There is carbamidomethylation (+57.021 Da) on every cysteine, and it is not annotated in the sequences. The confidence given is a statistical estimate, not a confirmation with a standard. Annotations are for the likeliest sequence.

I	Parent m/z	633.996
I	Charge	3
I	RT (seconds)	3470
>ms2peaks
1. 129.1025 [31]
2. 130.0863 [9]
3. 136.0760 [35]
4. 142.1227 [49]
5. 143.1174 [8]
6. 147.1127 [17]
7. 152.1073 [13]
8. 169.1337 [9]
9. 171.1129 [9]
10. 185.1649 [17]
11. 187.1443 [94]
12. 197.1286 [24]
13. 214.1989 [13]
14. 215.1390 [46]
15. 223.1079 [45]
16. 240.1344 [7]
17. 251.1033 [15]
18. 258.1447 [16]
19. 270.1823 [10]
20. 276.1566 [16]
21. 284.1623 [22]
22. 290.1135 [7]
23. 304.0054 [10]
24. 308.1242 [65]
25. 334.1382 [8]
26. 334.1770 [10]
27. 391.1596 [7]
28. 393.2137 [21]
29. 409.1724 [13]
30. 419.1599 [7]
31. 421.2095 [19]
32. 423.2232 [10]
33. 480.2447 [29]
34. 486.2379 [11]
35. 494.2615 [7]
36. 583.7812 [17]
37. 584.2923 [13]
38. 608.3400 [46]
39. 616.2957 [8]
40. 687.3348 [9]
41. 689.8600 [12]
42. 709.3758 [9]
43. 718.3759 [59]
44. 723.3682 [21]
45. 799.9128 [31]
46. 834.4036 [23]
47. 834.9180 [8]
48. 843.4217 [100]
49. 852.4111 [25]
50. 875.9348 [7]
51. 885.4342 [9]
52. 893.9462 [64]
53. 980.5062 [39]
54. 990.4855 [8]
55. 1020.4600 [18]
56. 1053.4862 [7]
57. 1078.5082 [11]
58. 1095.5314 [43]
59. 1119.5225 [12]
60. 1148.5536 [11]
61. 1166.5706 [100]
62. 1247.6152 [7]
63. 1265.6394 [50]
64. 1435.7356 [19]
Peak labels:
y10	1166.5706
y15^2	843.4217
a2	187.1443
internal SYG	308.1242
y16^2	893.9462
y13^2	718.3759
y11	1265.6394
b2	215.1390
y5	608.3400
internal SY-28	223.1079
y9	1095.5314
y8	980.5062
immonium Y	136.0760
y14^2	799.9128
y1-18	129.1025
y4	480.2447
y7	852.4111
b2-18	197.1286
y7-18	834.4036
b3-18	284.1623
y6	723.3682
y13	1435.7356
internal SYGL	421.2095
y10^2	583.7812
y1	147.1127
y2	276.1566
y2-18	258.1447
internal SY	251.1033
internal TSYG	409.1724
y12^2	689.8600
y9-17	1078.5082
y10-18	1148.5536
internal YGL	334.1770
internal GLV	270.1823
y3	423.2232
y13-18^2	709.3758
y1-17	130.0863
internal GL	171.1129
y16-17^2	885.4342
internal GFE	334.1382
y15-17^2	834.9180
internal GL-28	143.1174
y11-18	1247.6152
internal SYG-18	290.1135
Top hit: ITSYGLVADKEDKGFEK
Match confidence: 0.99
Modified residues: none
Chemical formula: C85H134N20O29
Share of listed intensity explained: 83%
Neutral mass: 1898.966 Da

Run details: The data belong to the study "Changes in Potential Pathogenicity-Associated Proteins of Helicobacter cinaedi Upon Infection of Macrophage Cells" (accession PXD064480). The sample was obtained from Helicobacter cinaedi CCUG 18818 = ATCC BAA-847. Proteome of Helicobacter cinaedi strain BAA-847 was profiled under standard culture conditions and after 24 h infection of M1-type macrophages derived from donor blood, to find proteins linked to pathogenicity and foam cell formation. Recorded for this sample: strain: ATCC BAA-847. Proteolysis: trypsin. Spectra were acquired on Q Exactive HF.